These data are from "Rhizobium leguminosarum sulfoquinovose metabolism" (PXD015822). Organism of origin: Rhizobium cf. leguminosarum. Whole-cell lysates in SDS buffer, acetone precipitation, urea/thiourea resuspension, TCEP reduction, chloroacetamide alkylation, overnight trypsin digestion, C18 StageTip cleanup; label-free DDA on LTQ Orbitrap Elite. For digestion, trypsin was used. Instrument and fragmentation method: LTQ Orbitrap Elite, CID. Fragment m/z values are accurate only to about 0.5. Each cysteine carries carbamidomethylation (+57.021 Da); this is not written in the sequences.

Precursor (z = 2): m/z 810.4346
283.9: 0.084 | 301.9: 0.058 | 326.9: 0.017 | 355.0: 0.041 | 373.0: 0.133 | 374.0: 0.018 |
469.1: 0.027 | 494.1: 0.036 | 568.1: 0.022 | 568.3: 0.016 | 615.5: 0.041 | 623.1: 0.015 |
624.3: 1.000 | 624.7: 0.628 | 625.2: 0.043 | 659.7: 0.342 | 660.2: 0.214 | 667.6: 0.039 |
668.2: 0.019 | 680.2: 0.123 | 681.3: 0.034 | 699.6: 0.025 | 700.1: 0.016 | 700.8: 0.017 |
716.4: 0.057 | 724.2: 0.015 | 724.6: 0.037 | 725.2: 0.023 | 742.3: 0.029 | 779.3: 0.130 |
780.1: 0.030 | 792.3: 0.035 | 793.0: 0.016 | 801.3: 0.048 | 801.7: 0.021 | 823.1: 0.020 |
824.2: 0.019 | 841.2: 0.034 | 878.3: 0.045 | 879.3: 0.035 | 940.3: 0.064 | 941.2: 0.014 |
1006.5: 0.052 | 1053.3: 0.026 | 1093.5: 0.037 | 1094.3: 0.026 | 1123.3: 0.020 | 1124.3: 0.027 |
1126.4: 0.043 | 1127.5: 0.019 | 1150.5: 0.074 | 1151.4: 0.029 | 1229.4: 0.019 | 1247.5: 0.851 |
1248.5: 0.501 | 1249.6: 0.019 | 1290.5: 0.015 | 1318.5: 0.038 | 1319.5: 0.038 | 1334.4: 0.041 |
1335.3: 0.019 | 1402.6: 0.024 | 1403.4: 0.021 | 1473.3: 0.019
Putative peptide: TSLAPGSQVVGEYLAK (0.99)
Modifications: none
Elemental formula: C72H118N18O24
Bonds covered: 11 of 15
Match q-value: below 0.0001
Precursor neutral mass: 1618.855 Da
Stretches of unproven order: T1-S2, G11-E12, Y13-L14, A15-K16
Matched peaks: 283.9 is b3-H2O, 301.9 is b3, 355.0 is b4-H2O, 373.0 is b4, 374.0 is b4 isotope, 494.1 is y4, 624.3 is y12++, 659.7 is y13++, 680.2 is y6, 681.3 is y6 isotope, 716.4 is y14++, 724.2 is b8-H2O, 725.2 is b8-NH3, 742.3 is b8, 779.3 is y7, 780.1 is y7 isotope, 801.3 is p-H2O++, 841.2 is b9, 878.3 is y8, 940.3 is b10, 941.2 is b10 isotope, 1006.5 is y9, 1093.5 is y10, 1094.3 is y10 isotope, 1126.4 is b12, 1127.5 is b12 isotope, 1150.5 is y11, 1151.4 is y11 isotope, 1247.5 is y12, 1248.5 is y12 isotope, 1318.5 is y13, 1319.5 is y13 isotope, 1402.6 is b14